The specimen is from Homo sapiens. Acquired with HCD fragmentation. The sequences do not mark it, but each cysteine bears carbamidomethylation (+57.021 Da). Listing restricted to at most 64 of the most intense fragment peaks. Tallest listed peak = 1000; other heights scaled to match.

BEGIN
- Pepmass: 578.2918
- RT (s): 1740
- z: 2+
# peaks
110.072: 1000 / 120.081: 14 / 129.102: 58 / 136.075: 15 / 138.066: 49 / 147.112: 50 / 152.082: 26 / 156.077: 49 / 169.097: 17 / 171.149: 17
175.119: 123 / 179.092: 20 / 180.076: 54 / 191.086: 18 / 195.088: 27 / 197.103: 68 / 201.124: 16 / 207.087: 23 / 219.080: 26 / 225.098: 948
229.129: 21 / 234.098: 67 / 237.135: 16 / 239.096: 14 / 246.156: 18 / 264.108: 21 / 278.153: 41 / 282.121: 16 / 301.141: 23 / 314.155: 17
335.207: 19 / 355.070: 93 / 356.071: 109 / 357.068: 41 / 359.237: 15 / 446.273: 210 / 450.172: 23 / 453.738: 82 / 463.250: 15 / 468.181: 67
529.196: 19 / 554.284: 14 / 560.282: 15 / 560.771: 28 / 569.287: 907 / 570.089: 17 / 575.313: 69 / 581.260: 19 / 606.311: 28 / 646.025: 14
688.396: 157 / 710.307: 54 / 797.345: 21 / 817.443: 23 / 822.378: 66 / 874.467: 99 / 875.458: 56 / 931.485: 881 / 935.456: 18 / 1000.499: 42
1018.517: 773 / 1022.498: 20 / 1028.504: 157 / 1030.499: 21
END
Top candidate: HSGGELESLAR 99%
Modified residues: none
Formula: C47H78N16O18
Calculated monoisotopic mass: 1154.5680 Da
Precursor error: +0.9 ppm
Share of listed intensity explained: 79%
Backbone bonds with an ion: 10 of 10
Source protein: Platelet-derived growth factor subunit B (PDGFB, P01127)
Protein positions: 68-78
Precursor neutral mass: 1154.569 Da
Explained peaks:
175.12  y1
246.16  y2
359.24  y3
446.27  y4
575.31  y5
688.40  y6
817.44  y7
874.47  y8
931.49  y9
1018.52  y10
225.10  b2
282.12  b3
468.18  b5
581.26  b6
710.31  b7
797.35  b8
229.13  y2-17
1000.50  y10-18
207.09  b2-18
264.11  b3-18
450.17  b5-18
197.10  a2
569.29  prec-18(2+)
201.12  internal SL
110.07  imm. H